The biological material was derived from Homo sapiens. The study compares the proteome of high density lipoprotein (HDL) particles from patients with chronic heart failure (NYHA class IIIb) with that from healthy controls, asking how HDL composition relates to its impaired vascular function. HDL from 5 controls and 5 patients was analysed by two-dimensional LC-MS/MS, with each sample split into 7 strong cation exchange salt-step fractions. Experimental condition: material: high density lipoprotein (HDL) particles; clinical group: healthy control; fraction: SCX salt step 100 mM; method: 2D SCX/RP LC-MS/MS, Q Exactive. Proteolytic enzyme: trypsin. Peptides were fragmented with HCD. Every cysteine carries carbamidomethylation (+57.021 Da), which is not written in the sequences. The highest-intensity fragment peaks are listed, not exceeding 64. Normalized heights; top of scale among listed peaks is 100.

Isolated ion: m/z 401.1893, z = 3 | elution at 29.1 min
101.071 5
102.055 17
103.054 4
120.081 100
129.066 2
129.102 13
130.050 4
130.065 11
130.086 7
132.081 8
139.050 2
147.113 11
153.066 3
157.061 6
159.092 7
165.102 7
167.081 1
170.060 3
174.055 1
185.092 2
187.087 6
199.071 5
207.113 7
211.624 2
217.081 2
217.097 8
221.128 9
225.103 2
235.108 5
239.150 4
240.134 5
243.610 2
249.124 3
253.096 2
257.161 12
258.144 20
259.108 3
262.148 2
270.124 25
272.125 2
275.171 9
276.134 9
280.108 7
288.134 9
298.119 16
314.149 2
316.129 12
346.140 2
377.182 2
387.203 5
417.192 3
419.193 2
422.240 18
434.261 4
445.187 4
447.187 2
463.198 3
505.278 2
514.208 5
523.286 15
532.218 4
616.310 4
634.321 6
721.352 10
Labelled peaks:
| m/z | ion |
|---|---|
| 147.113 | y1 |
| 275.171 | y2 |
| 422.240 | y3 |
| 211.624 | y3++ |
| 523.286 | y4 |
| 262.148 | y4++ |
| 316.129 | b2 |
| 463.198 | b3 |
| 129.102 | y1-H2O |
| 130.086 | y1-NH3 |
| 257.161 | y2-H2O |
| 258.144 | y2-NH3 |
| 505.278 | y4-H2O |
| 634.321 | y5-H2O |
| 721.352 | y6-H2O |
| 298.119 | b2-H2O |
| 445.187 | b3-H2O |
| 532.218 | b4-H2O |
| 102.055 | a1 |
| 288.134 | a2 |
| 199.071 | internal-SE-H2O |
| 207.113 | internal-FS-CO |
| 217.081 | internal-SE |
| 217.097 | internal-FS-H2O |
| 221.128 | internal-TF-CO |
| 235.108 | internal-FS |
| 249.124 | internal-TF |
| 276.134 | internal-FQ |
| 377.182 | internal-TFQ |
| 101.071 | imm(Q) |
| 120.081 | imm(F) |
| 159.092 | imm(W) |
Assignment: EWFSETFQK
Confidence: very strong
Also possible: none found
Elemental formula: C57H76N12O17
Monoisotopic mass: 1200.5451 Da
Precursor error: +0.8 ppm
Intensity explained: 72%
Species: Homo sapiens
Neutral mass: 1200.546 Da
Order taken from the database: E1-W2, S4-E5